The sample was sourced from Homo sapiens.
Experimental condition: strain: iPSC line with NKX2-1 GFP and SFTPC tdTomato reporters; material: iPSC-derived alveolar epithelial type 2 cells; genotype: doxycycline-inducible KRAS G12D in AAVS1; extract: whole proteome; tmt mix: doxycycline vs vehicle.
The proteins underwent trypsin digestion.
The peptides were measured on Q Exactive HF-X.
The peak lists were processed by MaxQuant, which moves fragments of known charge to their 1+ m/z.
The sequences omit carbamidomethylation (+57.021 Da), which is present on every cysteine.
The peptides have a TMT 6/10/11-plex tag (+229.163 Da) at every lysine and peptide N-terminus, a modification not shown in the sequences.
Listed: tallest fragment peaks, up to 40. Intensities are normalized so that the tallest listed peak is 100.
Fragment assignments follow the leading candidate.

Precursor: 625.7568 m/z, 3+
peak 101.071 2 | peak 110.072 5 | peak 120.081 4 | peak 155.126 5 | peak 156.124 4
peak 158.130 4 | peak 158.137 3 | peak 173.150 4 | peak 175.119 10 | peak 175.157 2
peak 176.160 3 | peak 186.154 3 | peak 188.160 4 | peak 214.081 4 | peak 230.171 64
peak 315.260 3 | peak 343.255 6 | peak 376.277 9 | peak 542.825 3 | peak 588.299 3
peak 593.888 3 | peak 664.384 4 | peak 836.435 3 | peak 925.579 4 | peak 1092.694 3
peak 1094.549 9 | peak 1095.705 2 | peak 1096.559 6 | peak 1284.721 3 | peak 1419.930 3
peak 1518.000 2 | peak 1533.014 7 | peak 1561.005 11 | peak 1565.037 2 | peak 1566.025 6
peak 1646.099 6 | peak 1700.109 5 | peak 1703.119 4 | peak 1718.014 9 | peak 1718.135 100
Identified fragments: 376.28 [y(1)], 1419.93 [y(6)], 1533.01 [y(7)], 343.26 [b(1)], 315.26 [a(1)], 230.17 [tag ion]
Suggested sequence: LLNKTNKK
P(correct): 90%
Mods: only the fixed ones
Monoisotopic mass: 1874.2488 Da
Precursor error: -0.1 ppm
Protein match: Choline transporter-like protein 2 (SLC44A2, Q8IWA5)
Location: 695-702
Observed mass: 1874.249 Da
Stretches of unproven order: N3-K7